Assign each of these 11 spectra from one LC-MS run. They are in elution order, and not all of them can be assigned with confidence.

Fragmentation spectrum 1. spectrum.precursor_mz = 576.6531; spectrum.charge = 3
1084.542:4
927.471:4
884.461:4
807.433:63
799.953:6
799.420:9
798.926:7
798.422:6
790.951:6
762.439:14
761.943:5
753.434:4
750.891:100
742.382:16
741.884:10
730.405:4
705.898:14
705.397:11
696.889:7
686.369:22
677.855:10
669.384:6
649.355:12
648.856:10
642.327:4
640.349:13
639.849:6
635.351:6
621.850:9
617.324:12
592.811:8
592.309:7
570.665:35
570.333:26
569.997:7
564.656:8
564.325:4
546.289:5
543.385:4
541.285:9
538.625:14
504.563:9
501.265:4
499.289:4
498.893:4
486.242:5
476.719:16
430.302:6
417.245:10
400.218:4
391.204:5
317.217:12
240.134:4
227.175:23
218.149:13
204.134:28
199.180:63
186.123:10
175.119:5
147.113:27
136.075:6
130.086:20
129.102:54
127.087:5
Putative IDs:
1) ILEENNRKIAEAQAK isolated at M+1 | 0.99
Calculated mass: 1725.9373 Da
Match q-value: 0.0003
Stretches of unproven order: N5-K8, A12-Q13
Fragment matches:
1084.542:4 ?
927.471:4 ?
884.461:4 ?
807.433:63 y14++
799.953:6 ?
799.420:9 ?
798.926:7 y14-NH3++
798.422:6 y14-H2O++
790.951:6 ?
762.439:14 ?
761.943:5 ?
753.434:4 ?
750.891:100 y13++
742.382:16 y13-NH3++
741.884:10 y13-H2O++
730.405:4 y7
705.898:14 ?
705.397:11 ?
696.889:7 ?
686.369:22 y12++
677.855:10 y12-NH3++
669.384:6 ?
649.355:12 ?
648.856:10 ?
642.327:4 ?
640.349:13 ?
639.849:6 ?
635.351:6 ?
621.850:9 y11++
617.324:12 y6
592.811:8 ?
592.309:7 ?
570.665:35 ?
570.333:26 ?
569.997:7 ?
564.656:8 ?
564.325:4 ?
546.289:5 y5
543.385:4 ?
541.285:9 ?
538.625:14 y14+++
504.563:9 ?
501.265:4 ?
499.289:4 y9-NH3++
498.893:4 ?
486.242:5 ?
476.719:16 ?
430.302:6 ?
417.245:10 y4
400.218:4 y4-NH3
391.204:5 ?
317.217:12 ?
240.134:4 ?
227.175:23 b2
218.149:13 y2
204.134:28 ?
199.180:63 a2
186.123:10 ?
175.119:5 ?
147.113:27 y1
136.075:6 ?
130.086:20 y1-NH3
129.102:54 y1-H2O
127.087:5 ?

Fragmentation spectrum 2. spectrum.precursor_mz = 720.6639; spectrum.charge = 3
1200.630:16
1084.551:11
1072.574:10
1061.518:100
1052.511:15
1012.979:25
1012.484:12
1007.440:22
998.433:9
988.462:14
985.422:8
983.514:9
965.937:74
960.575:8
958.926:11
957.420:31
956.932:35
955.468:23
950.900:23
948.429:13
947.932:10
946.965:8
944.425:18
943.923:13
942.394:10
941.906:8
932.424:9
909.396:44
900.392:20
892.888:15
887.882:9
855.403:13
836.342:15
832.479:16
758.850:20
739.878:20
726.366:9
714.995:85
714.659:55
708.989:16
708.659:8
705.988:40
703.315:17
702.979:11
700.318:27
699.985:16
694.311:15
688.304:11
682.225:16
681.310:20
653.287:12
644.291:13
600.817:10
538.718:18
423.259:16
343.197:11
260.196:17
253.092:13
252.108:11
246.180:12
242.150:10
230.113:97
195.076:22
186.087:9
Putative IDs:
1) TQLGEDHEKTKESSEYLK, carrying a calcium ion in place of two protons (+37.947 Da) at an undetermined site | 0.90
Fragment matches:
1200.630:16 ?
1084.551:11 y9
1072.574:10 ?
1061.518:100 ?
1052.511:15 ?
1012.979:25 ?
1012.484:12 ?
1007.440:22 b17++
998.433:9 b17-H2O++
988.462:14 ?
985.422:8 ?
983.514:9 ?
965.937:74 y16++
960.575:8 ?
958.926:11 ?
957.420:31 y16-NH3++
956.932:35 y16-H2O++
955.468:23 ?
950.900:23 b16++
948.429:13 ?
947.932:10 ?
946.965:8 ?
944.425:18 ?
943.923:13 ?
942.394:10 ?
941.906:8 ?
932.424:9 ?
909.396:44 y15++
900.392:20 y15-H2O++
892.888:15 ?
887.882:9 ?
855.403:13 y7
836.342:15 ?
832.479:16 ?
758.850:20 ?
739.878:20 y12++
726.366:9 y6
714.995:85 precursor-H2O+++ 13C
714.659:55 precursor-H2O+++
708.989:16 ?
708.659:8 ?
705.988:40 ?
703.315:17 ?
702.979:11 ?
700.318:27 ?
699.985:16 ?
694.311:15 ?
688.304:11 ?
682.225:16 ?
681.310:20 ?
653.287:12 b11++
644.291:13 b11-H2O++
600.817:10 ?
538.718:18 b9++
423.259:16 y3
343.197:11 b3
260.196:17 y2
253.092:13 ?
252.108:11 ?
246.180:12 ?
242.150:10 int QL
230.113:97 b2
195.076:22 ?
186.087:9 ?

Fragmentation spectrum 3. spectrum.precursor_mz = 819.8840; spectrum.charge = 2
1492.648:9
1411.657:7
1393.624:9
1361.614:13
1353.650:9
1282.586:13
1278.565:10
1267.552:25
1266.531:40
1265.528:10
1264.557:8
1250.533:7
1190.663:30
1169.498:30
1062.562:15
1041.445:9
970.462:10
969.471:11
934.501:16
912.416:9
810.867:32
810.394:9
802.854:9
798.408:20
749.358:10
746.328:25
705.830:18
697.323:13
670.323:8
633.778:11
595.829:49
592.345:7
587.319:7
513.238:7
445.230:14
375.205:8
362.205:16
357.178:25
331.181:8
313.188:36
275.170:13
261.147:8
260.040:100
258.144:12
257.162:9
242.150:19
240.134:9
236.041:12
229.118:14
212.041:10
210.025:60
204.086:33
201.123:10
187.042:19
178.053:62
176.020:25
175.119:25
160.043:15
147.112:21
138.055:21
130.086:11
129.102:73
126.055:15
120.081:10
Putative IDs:
1) VEQLGAEGNVEESQK, carrying a sodium ion in place of a proton (+21.982 Da) at an undetermined site | 0.90
Fragment matches:
1492.648:9 b14
1411.657:7 ?
1393.624:9 y13-NH3
1361.614:13 ?
1353.650:9 ?
1282.586:13 y12
1278.565:10 ?
1267.552:25 ?
1266.531:40 ?
1265.528:10 ?
1264.557:8 y12-H2O
1250.533:7 ?
1190.663:30 ?
1169.498:30 y11
1062.562:15 ?
1041.445:9 y9
970.462:10 ?
969.471:11 ?
934.501:16 ?
912.416:9 y8
810.867:32 precursor-H2O++
810.394:9 ?
802.854:9 ?
798.408:20 ?
749.358:10 ?
746.328:25 ?
705.830:18 y13++
697.323:13 y13-NH3++
670.323:8 ?
633.778:11 ?
595.829:49 ?
592.345:7 ?
587.319:7 ?
513.238:7 y4
445.230:14 ?
375.205:8 ?
362.205:16 y3
357.178:25 b3
331.181:8 ?
313.188:36 ?
275.170:13 y2
261.147:8 ?
260.040:100 ?
258.144:12 y2-NH3
257.162:9 y2-H2O
242.150:19 int LGA
240.134:9 ?
236.041:12 ?
229.118:14 b2
212.041:10 ?
210.025:60 ?
204.086:33 ?
201.123:10 a2
187.042:19 ?
178.053:62 ?
176.020:25 ?
175.119:25 ?
160.043:15 ?
147.112:21 y1
138.055:21 ?
130.086:11 y1-NH3
129.102:73 y1-H2O
126.055:15 ?
120.081:10 ?

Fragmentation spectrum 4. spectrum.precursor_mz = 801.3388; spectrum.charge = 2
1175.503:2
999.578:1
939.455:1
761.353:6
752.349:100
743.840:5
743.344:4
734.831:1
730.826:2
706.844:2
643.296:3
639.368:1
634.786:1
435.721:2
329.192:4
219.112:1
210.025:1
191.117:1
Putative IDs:
1) AFSC(+57.02)VS(+79.97)AC(+57.02)GPRPGR | 0.75
2) AFS(+79.97)C(+57.02)VSAC(+57.02)GPRPGR | 0.15
The site of the modification is ambiguous.
Fragment matches, taking the likeliest candidate:
1175.503:2 b11-H3PO4
999.578:1 ?
939.455:1 y9-H3PO4
761.353:6 ?
752.349:100 precursor-H3PO4++
743.840:5 ?
743.344:4 ?
734.831:1 ?
730.826:2 ?
706.844:2 ?
643.296:3 y12-H3PO4++
639.368:1 y6
634.786:1 ?
435.721:2 y8++
329.192:4 y3
219.112:1 b2
210.025:1 ?
191.117:1 a2

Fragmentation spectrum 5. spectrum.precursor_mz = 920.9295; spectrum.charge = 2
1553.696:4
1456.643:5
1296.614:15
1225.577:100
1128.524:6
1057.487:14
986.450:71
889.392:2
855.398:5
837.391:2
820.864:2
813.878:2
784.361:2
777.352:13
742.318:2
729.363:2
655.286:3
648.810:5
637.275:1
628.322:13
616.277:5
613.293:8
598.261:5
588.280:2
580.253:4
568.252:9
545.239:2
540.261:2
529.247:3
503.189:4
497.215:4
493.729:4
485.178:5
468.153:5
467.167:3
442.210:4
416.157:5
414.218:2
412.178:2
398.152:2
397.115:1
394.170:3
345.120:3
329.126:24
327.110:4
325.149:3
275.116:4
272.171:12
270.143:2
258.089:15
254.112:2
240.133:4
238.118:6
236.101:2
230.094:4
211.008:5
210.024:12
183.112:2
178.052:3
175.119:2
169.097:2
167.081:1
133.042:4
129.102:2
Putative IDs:
1) ISSPC(+57.02)APAAPC(+57.02)TPC(+57.02)VPR | 0.99
Calculated mass: 1839.8430 Da
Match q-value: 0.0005
Specificity: one end was not made by the enzyme
Stretches of unproven order: I1-S2, P13-V15
Fragment matches:
1553.696:4 y14
1456.643:5 y13
1296.614:15 y12
1225.577:100 y11
1128.524:6 y10
1057.487:14 y9
986.450:71 y8
889.392:2 y7
855.398:5 b9
837.391:2 b9-H2O
820.864:2 y15++
813.878:2 ?
784.361:2 b8
777.352:13 y14++
742.318:2 ?
729.363:2 y6
655.286:3 ?
648.810:5 y12++
637.275:1 ?
628.322:13 y5
616.277:5 b6
613.293:8 y11++
598.261:5 b6-H2O
588.280:2 a6
580.253:4 ?
568.252:9 int PC(+57.02)APAA
545.239:2 b5
540.261:2 ?
529.247:3 y9++
503.189:4 ?
497.215:4 int PC(+57.02)APA
493.729:4 y8++
485.178:5 ?
468.153:5 ?
467.167:3 ?
442.210:4 ?
416.157:5 int SPC(+57.02)A
414.218:2 ?
412.178:2 ?
398.152:2 ?
397.115:1 ?
394.170:3 ?
345.120:3 int SPC(+57.02)
329.126:24 int PC(+57.02)A
327.110:4 int SPC(+57.02)-H2O
325.149:3 ?
275.116:4 ?
272.171:12 y2
270.143:2 b3-H2O
258.089:15 int PC(+57.02)
254.112:2 ?
240.133:4 int APA
238.118:6 ?
236.101:2 ?
230.094:4 int PC(+57.02)-CO
211.008:5 ?
210.024:12 ?
183.112:2 b2-H2O
178.052:3 ?
175.119:2 y1
169.097:2 int AP
167.081:1 ?
133.042:4 C(cam) immonium
129.102:2 ?

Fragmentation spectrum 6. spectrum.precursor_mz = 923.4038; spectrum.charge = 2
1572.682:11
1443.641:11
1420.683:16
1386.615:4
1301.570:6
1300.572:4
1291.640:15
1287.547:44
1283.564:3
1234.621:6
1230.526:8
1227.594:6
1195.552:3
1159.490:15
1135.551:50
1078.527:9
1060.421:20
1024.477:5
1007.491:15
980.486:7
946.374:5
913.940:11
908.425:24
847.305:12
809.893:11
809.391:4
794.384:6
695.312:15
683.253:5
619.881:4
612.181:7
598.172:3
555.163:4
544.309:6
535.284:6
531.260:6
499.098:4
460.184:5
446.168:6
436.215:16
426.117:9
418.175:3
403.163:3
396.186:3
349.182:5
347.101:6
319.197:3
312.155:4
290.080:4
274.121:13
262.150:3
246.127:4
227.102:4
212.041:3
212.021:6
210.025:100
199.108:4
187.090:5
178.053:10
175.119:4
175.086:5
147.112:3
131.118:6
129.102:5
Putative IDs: no confident match

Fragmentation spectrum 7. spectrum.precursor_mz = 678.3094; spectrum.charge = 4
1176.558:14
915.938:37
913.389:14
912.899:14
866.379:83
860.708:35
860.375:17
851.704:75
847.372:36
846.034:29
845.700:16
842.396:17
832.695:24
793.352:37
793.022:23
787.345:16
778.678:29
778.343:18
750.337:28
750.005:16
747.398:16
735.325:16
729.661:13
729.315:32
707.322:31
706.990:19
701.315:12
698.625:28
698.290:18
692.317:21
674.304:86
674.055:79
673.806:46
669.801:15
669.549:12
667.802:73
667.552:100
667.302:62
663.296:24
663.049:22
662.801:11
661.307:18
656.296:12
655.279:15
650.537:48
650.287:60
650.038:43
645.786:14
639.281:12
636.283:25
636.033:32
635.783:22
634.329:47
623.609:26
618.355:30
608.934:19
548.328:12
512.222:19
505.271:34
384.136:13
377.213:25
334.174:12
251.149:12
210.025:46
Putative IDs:
1) LGYEEHIPGQTRDWNEELQTTR, carrying a calcium ion in place of two protons (+37.947 Da) at an undetermined site | 0.90
Fragment matches:
1176.558:14 y9
915.938:37 ?
913.389:14 ?
912.899:14 ?
866.379:83 y21+++
860.708:35 ?
860.375:17 ?
851.704:75 ?
847.372:36 y20+++
846.034:29 b21+++
845.700:16 ?
842.396:17 b7
832.695:24 ?
793.352:37 y19+++ 13C
793.022:23 y19+++
787.345:16 ?
778.678:29 b19+++
778.343:18 ?
750.337:28 y18+++ 13C
750.005:16 y18+++
747.398:16 y6
735.325:16 ?
729.661:13 ?
729.315:32 b6
707.322:31 y17+++ 13C
706.990:19 y17+++
701.315:12 ?
698.625:28 b17+++ 13C
698.290:18 b17+++
692.317:21 ?
674.304:86 precursor-NH3++++ 13C
674.055:79 precursor-NH3++++
673.806:46 precursor-H2O++++
669.801:15 ?
669.549:12 ?
667.802:73 ?
667.552:100 ?
667.302:62 ?
663.296:24 ?
663.049:22 ?
662.801:11 ?
661.307:18 y16+++
656.296:12 ?
655.279:15 b16+++
650.537:48 y21++++ 13C2
650.287:60 y21++++ 13C
650.038:43 y21++++
645.786:14 ?
639.281:12 ?
636.283:25 y20++++ 13C2
636.033:32 y20++++ 13C
635.783:22 y20++++
634.329:47 ?
623.609:26 y15+++
618.355:30 y5
608.934:19 ?
548.328:12 ?
512.222:19 b13+++
505.271:34 y4
384.136:13 ?
377.213:25 y3
334.174:12 b3
251.149:12 ?
210.025:46 ?

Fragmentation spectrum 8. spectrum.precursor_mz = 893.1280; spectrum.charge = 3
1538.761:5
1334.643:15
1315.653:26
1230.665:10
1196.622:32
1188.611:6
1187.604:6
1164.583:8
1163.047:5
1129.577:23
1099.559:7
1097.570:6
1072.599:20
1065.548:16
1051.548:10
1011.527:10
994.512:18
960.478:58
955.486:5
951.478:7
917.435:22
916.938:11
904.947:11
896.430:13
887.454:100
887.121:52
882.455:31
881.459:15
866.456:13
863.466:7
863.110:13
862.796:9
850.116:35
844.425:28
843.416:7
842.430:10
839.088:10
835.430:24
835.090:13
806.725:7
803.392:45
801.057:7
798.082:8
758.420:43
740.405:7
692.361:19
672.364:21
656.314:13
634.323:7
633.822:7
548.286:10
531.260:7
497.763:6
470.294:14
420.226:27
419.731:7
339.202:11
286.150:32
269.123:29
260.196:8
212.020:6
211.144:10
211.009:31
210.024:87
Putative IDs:
1) ERPLC(+57.02)PLQPQN(+0.98)RDWKPLQC(+57.02)LK | 0.95
Calculated mass: 2676.3628 Da
Stretches of unproven order: P3-C5, P6-L7, P9-N11, R12-D13, P16-L17, L20-K21
Fragment matches:
1538.761:5 ?
1334.643:15 b11
1315.653:26 ?
1230.665:10 ?
1196.622:32 y19++
1188.611:6 ?
1187.604:6 ?
1164.583:8 ?
1163.047:5 ?
1129.577:23 b18++
1099.559:7 ?
1097.570:6 ?
1072.599:20 y8
1065.548:16 b17++
1051.548:10 ?
1011.527:10 y16++
994.512:18 b8
960.478:58 b15++
955.486:5 ?
951.478:7 b15-H2O++
917.435:22 ?
916.938:11 ?
904.947:11 ?
896.430:13 b14++
887.454:100 precursor-NH3+++
887.121:52 precursor-H2O+++
882.455:31 ?
881.459:15 ?
866.456:13 b7
863.466:7 ?
863.110:13 ?
862.796:9 ?
850.116:35 y20+++
844.425:28 ?
843.416:7 ?
842.430:10 y13++
839.088:10 ?
835.430:24 ?
835.090:13 ?
806.725:7 ?
803.392:45 b13++
801.057:7 ?
798.082:8 y19+++
758.420:43 y6
740.405:7 ?
692.361:19 ?
672.364:21 y10++
656.314:13 b5
634.323:7 ?
633.822:7 ?
548.286:10 y4
531.260:7 y4-NH3
497.763:6 b8++
470.294:14 ?
420.226:27 y3
419.731:7 ?
339.202:11 int PLQ
286.150:32 b2
269.123:29 b2-NH3
260.196:8 y2
212.020:6 ?
211.144:10 int PL
211.009:31 ?
210.024:87 ?

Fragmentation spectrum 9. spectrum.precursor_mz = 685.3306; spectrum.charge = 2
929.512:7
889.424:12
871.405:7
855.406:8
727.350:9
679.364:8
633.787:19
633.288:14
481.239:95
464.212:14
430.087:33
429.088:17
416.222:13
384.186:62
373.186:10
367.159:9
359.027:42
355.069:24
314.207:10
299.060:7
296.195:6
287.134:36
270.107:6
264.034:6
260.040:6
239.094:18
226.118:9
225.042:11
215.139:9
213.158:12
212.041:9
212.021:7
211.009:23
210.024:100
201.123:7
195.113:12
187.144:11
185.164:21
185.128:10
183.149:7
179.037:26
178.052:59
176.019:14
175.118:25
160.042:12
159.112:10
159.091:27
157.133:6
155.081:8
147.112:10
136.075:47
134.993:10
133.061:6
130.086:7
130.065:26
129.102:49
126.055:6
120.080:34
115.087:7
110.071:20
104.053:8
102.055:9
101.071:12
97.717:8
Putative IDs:
1) VLTMSGWNPPPGN | 0.99
Calculated mass: 1368.6496 Da
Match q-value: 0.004
Specificity: one end was not made by the enzyme
Stretches of unproven order: V1-L2, M4-N8, P11-G12
Fragment matches:
929.512:7 ?
889.424:12 b8
871.405:7 b8-H2O
855.406:8 ?
727.350:9 ?
679.364:8 ?
633.787:19 ?
633.288:14 ?
481.239:95 y5
464.212:14 y5-NH3
430.087:33 ?
429.088:17 ?
416.222:13 ?
384.186:62 y4
373.186:10 ?
367.159:9 y4-NH3
359.027:42 ?
355.069:24 ?
314.207:10 b3
299.060:7 ?
296.195:6 b3-H2O
287.134:36 y3
270.107:6 y3-NH3
264.034:6 ?
260.040:6 ?
239.094:18 ?
226.118:9 ?
225.042:11 ?
215.139:9 ?
213.158:12 b2
212.041:9 ?
212.021:7 ?
211.009:23 ?
210.024:100 ?
201.123:7 ?
195.113:12 ?
187.144:11 ?
185.164:21 a2
185.128:10 ?
183.149:7 ?
179.037:26 ?
178.052:59 ?
176.019:14 ?
175.118:25 ?
160.042:12 ?
159.112:10 ?
159.091:27 W immonium
157.133:6 ?
155.081:8 ?
147.112:10 ?
136.075:47 ?
134.993:10 ?
133.061:6 y1
130.086:7 ?
130.065:26 ?
129.102:49 ?
126.055:6 ?
120.080:34 ?
115.087:7 ?
110.071:20 ?
104.053:8 M immonium
102.055:9 ?
101.071:12 ?
97.717:8 ?

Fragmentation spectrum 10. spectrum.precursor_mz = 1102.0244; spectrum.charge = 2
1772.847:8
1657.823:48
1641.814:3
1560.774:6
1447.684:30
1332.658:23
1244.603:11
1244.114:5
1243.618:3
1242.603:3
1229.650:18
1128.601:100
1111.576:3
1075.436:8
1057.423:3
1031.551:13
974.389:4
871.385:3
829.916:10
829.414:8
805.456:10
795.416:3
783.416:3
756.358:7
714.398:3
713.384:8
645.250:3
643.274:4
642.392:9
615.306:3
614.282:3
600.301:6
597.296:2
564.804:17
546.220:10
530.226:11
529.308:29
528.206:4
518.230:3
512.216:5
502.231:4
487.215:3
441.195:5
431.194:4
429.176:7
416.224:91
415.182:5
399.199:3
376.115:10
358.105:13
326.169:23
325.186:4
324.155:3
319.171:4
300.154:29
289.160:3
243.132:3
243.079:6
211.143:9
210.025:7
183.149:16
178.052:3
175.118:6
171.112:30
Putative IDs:
1) GLEMDPIDCTPPEYILPGSR | 0.99
Calculated mass: 2202.0337 Da
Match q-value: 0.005
Stretches of unproven order: G1-L2, P12-E13, G18-S19
Fragment matches:
1772.847:8 y16
1657.823:48 y15
1641.814:3 ?
1560.774:6 y14
1447.684:30 y13
1332.658:23 y12
1244.603:11 ?
1244.114:5 ?
1243.618:3 ?
1242.603:3 ?
1229.650:18 y11
1128.601:100 y10
1111.576:3 y10-NH3
1075.436:8 b10
1057.423:3 b10-H2O
1031.551:13 y9
974.389:4 b9
871.385:3 b8
829.916:10 y15++ 13C
829.414:8 y15++
805.456:10 y7
795.416:3 ?
783.416:3 ?
756.358:7 b7
714.398:3 ?
713.384:8 int PPEYIL
645.250:3 ?
643.274:4 b6
642.392:9 y6
615.306:3 ?
614.282:3 ?
600.301:6 int PPEYI
597.296:2 ?
564.804:17 y10++
546.220:10 b5
530.226:11 int PIDCT
529.308:29 y5
528.206:4 b5-H2O
518.230:3 ?
512.216:5 ?
502.231:4 ?
487.215:3 int PPEY
441.195:5 int DPID
431.194:4 b4
429.176:7 int PIDC
416.224:91 y4
415.182:5 ?
399.199:3 y4-NH3
376.115:10 int EMD
358.105:13 int EMD-H2O
326.169:23 int DPI
325.186:4 ?
324.155:3 int PPE
319.171:4 y3
300.154:29 b3
289.160:3 ?
243.132:3 int LE
243.079:6 ?
211.143:9 int PI
210.025:7 ?
183.149:16 int PI-CO
178.052:3 ?
175.118:6 y1
171.112:30 b2

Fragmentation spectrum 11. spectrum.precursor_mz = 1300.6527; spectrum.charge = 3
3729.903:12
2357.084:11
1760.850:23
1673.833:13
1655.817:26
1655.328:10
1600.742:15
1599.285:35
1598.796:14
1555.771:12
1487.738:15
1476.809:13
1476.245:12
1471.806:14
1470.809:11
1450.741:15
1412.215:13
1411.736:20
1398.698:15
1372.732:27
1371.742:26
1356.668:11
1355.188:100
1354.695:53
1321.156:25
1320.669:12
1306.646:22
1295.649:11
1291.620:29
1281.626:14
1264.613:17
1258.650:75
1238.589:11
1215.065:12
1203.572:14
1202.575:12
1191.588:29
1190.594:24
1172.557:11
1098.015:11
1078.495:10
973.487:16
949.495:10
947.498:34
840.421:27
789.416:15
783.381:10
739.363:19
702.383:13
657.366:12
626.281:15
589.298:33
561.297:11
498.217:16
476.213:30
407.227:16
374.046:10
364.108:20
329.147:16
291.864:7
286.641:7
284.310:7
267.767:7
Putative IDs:
1) DAAAFLLSC(+57.02)Q(+0.98)IPGLVKDC(+57.02)MEHAVLPVDGATLAEVMR isolated at M+1 | 0.85
2) DAAAFLLSC(+57.02)QIPGLVKDC(+57.02)MEHAVLPVDGATLAEVMR isolated at M+2 | 0.05
A deamidated peptide is hard to tell from a heavier isotope of the unmodified one.
Calculated mass: 3897.9137 Da
From protein: Clustered mitochondria protein homolog (CLUH, O75153)
Location: 745-780
Stretches of unproven order: D1-A4, C9-Q10, P12-A22, P25-D27, G28-R36
Fragment matches, taking the likeliest candidate:
3729.903:12 ?
2357.084:11 ?
1760.850:23 ?
1673.833:13 ?
1655.817:26 y30++
1655.328:10 ?
1600.742:15 ?
1599.285:35 y29++
1598.796:14 ?
1555.771:12 y28++
1487.738:15 ?
1476.809:13 ?
1476.245:12 ?
1471.806:14 y14 13C
1470.809:11 y14
1450.741:15 ?
1412.215:13 ?
1411.736:20 ?
1398.698:15 ?
1372.732:27 ?
1371.742:26 y13
1356.668:11 ?
1355.188:100 y25++ 13C
1354.695:53 y25++
1321.156:25 b24++
1320.669:12 ?
1306.646:22 ?
1295.649:11 ?
1291.620:29 ?
1281.626:14 ?
1264.613:17 b23++
1258.650:75 y12
1238.589:11 ?
1215.065:12 b22++
1203.572:14 ?
1202.575:12 ?
1191.588:29 b11
1190.594:24 ?
1172.557:11 ?
1098.015:11 ?
1078.495:10 b10
973.487:16 ?
949.495:10 ?
947.498:34 y9
840.421:27 ?
789.416:15 b8
783.381:10 ?
739.363:19 ?
702.383:13 b7
657.366:12 ?
626.281:15 ?
589.298:33 b6
561.297:11 ?
498.217:16 ?
476.213:30 b5
407.227:16 ?
374.046:10 ?
364.108:20 ?
329.147:16 b4
291.864:7 ?
286.641:7 ?
284.310:7 ?
267.767:7 ?

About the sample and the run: The study covers Homo sapiens and Mus musculus. The protease used was trypsin. MS instrument: Q Exactive.